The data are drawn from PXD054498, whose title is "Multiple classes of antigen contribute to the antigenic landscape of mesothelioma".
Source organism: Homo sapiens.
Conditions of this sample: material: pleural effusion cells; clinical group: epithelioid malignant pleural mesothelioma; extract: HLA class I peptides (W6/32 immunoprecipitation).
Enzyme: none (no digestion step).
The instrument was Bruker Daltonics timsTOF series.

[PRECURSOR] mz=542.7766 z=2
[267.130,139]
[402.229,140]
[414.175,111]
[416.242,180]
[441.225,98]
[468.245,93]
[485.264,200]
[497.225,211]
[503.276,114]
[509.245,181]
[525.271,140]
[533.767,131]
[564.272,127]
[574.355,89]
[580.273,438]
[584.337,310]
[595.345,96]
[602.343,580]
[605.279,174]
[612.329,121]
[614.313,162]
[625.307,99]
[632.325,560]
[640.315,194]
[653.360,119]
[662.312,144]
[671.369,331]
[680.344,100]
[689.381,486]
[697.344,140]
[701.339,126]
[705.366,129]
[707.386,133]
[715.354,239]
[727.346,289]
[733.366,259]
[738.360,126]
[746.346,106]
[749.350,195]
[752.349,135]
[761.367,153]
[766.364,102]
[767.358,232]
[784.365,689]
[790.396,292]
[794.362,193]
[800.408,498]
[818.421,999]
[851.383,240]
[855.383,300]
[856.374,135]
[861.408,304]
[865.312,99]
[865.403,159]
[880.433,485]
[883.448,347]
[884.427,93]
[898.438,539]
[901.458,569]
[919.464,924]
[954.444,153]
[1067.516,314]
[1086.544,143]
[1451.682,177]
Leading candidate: SVKSTVSETF (prob. 0.99)
Mods: none; Elemental formula: C47H77N11O18; Precursor error: -5.7 ppm; Explained intensity: 42%; Bonds covered: 7 of 9; Residues the ladder does not order: S1-V2, K3-S4
Fragment assignments:
ion	m/z
y_2	267.130
b_4	402.229
int. VKST	416.242
b_5-18	485.264
b_5	503.276
prec-18(2+)	533.767
a_6	574.355
b_6-18	584.337
b_6	602.343
b_7-18	671.369
b_7	689.381
b_8-18	800.408
b_8	818.421
y_8-18	880.433
y_8	898.438
b_9-18	901.458
b_9	919.464